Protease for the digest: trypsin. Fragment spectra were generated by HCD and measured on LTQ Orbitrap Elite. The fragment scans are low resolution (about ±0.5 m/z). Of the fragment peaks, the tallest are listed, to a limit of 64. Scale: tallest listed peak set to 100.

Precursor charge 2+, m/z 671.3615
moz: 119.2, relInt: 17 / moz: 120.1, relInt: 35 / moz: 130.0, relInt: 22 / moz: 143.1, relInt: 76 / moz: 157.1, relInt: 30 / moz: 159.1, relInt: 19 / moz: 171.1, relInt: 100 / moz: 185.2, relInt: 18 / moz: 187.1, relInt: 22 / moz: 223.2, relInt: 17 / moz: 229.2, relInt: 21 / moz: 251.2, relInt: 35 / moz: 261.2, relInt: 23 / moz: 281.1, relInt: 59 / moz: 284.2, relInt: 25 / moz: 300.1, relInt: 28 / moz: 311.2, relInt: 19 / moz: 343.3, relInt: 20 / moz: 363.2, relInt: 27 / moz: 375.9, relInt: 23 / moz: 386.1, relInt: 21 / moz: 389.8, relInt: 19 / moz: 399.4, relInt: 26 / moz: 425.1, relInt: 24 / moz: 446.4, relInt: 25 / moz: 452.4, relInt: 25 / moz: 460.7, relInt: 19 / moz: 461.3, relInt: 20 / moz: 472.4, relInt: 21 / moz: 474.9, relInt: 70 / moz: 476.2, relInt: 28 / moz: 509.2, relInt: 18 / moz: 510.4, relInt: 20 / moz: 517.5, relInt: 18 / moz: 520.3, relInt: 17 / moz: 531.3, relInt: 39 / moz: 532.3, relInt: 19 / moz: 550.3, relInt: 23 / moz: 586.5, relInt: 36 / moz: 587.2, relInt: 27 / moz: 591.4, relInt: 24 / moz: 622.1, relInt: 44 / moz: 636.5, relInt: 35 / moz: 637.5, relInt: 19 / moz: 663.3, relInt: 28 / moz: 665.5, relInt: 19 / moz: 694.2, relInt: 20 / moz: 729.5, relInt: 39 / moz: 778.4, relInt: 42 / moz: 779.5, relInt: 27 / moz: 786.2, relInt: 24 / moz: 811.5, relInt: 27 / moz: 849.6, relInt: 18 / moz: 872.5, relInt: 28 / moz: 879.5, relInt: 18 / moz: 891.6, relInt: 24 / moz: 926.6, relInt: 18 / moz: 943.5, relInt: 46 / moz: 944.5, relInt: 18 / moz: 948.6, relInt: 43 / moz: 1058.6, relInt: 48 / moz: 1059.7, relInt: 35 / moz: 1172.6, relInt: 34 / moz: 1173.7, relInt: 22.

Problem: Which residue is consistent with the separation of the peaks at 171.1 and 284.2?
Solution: Gap 113.1: leucine or isoleucine (L/I), residue mass 113.1.

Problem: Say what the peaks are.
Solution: 281.1 y2, 531.3 y4, 872.5 y7, 943.5 y8, 472.4 y8^2, 1058.6 y9, 586.5 y10^2, 622.1 y11^2, 171.1 b2, 284.2 b3, 399.4 b4, 811.5 b8, 948.6 b9, 474.9 b9^2, 926.6 y8-NH3, 452.4 b5-H2O, 143.1 a2, 120.1 immonium F, 944.5 y8+i, 1059.7 y9+i

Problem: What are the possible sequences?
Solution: {"VAIDANKVHIFD": 0.99}